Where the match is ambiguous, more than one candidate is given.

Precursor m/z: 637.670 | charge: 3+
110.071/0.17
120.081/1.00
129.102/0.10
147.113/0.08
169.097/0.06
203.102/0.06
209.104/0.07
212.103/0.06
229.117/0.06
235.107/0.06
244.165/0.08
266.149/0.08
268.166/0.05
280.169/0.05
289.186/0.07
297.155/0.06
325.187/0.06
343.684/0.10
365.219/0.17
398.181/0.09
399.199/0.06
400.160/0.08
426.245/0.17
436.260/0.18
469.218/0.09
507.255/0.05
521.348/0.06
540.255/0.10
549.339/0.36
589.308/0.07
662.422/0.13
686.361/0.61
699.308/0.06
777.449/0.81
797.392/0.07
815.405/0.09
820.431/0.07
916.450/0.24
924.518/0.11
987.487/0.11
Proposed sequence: PPAVALLDFATEPYHAAK
Estimated confidence: high, 99%
Elemental formula: C90H135N21O25 | Monoisotopic mass: 1909.9938 Da | Bond coverage: 13 of 17 | Precursor neutral mass: 1909.988 Da
Matched peaks:
110.071/0.17 immonium H
120.081/1.00 immonium F
129.102/0.10 y1-H2O
147.113/0.08 y1
169.097/0.06 int(PA)
203.102/0.06 unknown
209.104/0.07 int(HA)
212.103/0.06 unknown
229.117/0.06 int(LD)
235.107/0.06 unknown
244.165/0.08 unknown
266.149/0.08 b3
268.166/0.05 int(PAV)
280.169/0.05 unknown
289.186/0.07 y3
297.155/0.06 unknown
325.187/0.06 unknown
343.684/0.10 y6(2+)
365.219/0.17 b4
398.181/0.09 int(PYH)
399.199/0.06 y7-H2O(2+)
400.160/0.08 unknown
426.245/0.17 y4
436.260/0.18 unknown
469.218/0.09 int(PYHA)
507.255/0.05 unknown
521.348/0.06 a6
540.255/0.10 int(PYHAA)
549.339/0.36 b6
589.308/0.07 y5
662.422/0.13 b7
686.361/0.61 y6
699.308/0.06 unknown
777.449/0.81 b8
797.392/0.07 y7-H2O
815.405/0.09 y7
820.431/0.07 unknown
916.450/0.24 y8
924.518/0.11 b9
987.487/0.11 y9

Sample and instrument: Origin (species): Mus musculus. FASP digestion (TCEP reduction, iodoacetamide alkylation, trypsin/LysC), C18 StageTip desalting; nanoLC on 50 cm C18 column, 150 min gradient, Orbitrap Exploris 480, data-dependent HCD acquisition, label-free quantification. The digestion used trypsin. Data were collected with HCD fragmentation on Orbitrap Exploris 480.